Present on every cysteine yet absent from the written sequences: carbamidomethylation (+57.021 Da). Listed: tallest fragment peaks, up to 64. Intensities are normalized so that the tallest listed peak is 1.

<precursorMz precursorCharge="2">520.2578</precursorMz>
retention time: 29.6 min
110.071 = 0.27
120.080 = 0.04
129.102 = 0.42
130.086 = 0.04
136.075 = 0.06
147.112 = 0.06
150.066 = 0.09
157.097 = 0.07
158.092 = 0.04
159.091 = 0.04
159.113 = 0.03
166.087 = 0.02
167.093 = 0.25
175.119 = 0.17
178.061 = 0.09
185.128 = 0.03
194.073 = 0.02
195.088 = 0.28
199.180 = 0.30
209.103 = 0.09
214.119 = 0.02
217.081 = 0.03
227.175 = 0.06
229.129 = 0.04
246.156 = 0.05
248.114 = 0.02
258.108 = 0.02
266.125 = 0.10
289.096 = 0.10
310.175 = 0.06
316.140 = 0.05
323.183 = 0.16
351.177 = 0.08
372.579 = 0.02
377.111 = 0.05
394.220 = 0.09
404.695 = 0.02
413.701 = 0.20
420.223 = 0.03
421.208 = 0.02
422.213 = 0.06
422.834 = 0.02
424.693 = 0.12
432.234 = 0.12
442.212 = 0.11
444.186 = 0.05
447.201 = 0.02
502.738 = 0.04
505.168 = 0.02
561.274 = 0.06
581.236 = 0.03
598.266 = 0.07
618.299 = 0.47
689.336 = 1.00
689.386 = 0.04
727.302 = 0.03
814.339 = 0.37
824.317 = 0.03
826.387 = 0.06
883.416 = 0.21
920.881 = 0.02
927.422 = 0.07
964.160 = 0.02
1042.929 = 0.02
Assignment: GVGHAGEWAR (99%)
Mods: none
Chemical formula: C45H66N16O13
Theoretical neutral mass: 1038.4995 Da
Error: +1.5 ppm
Intensity explained: 67%
Protein match: DNA-3-methyladenine glycosylase (MPG, P29372)
Species: Homo sapiens
Order taken from the database: G1-V2
Fragment assignments:
110.071 = 0.27 <H immonium>
120.080 = 0.04 <?>
129.102 = 0.42 <a2>
130.086 = 0.04 <?>
136.075 = 0.06 <?>
147.112 = 0.06 <?>
150.066 = 0.09 <?>
157.097 = 0.07 <b2>
158.092 = 0.04 <y1-NH3>
159.091 = 0.04 <W immonium>
159.113 = 0.03 <?>
166.087 = 0.02 <?>
167.093 = 0.25 <internal GH-CO>
175.119 = 0.17 <y1>
178.061 = 0.09 <?>
185.128 = 0.03 <?>
194.073 = 0.02 <?>
195.088 = 0.28 <internal GH>
199.180 = 0.30 <?>
209.103 = 0.09 <internal HA>
214.119 = 0.02 <b3>
217.081 = 0.03 <?>
227.175 = 0.06 <?>
229.129 = 0.04 <y2-NH3>
246.156 = 0.05 <y2>
248.114 = 0.02 <?>
258.108 = 0.02 <internal AGE>
266.125 = 0.10 <internal GHA>
289.096 = 0.10 <?>
310.175 = 0.06 <?>
316.140 = 0.05 <?>
323.183 = 0.16 <a4>
351.177 = 0.08 <b4>
372.579 = 0.02 <?>
377.111 = 0.05 <?>
394.220 = 0.09 <a5>
404.695 = 0.02 <y7-H2O 2+>
413.701 = 0.20 <y7 2+>
420.223 = 0.03 <?>
421.208 = 0.02 <?>
422.213 = 0.06 <b5>
422.834 = 0.02 <?>
424.693 = 0.12 <?>
432.234 = 0.12 <y3>
442.212 = 0.11 <y8 2+>
444.186 = 0.05 <internal AGEW>
447.201 = 0.02 <?>
502.738 = 0.04 <?>
505.168 = 0.02 <?>
561.274 = 0.06 <y4>
581.236 = 0.03 <?>
598.266 = 0.07 <?>
618.299 = 0.47 <y5>
689.336 = 1.00 <y6>
689.386 = 0.04 <?>
727.302 = 0.03 <?>
814.339 = 0.37 <?>
824.317 = 0.03 <?>
826.387 = 0.06 <?>
883.416 = 0.21 <y8>
920.881 = 0.02 <?>
927.422 = 0.07 <?>
964.160 = 0.02 <?>
1042.929 = 0.02 <?>
Another precursor seems to contribute: LLSECQYK [z=2] - y1 147.112, b2 227.175, y2 310.175, y4 598.266, y5 727.302, y6 814.339, y7 927.422

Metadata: The sample comes from Homo sapiens. The sample: clinical group: histologically normal; time: adult; material: B cells; extract: basic reversed-phase peptide fractionation; method: basic reversed-phase fractionation, LTQ Orbitrap Elite; fraction: 06. Fragmentation technique: HCD.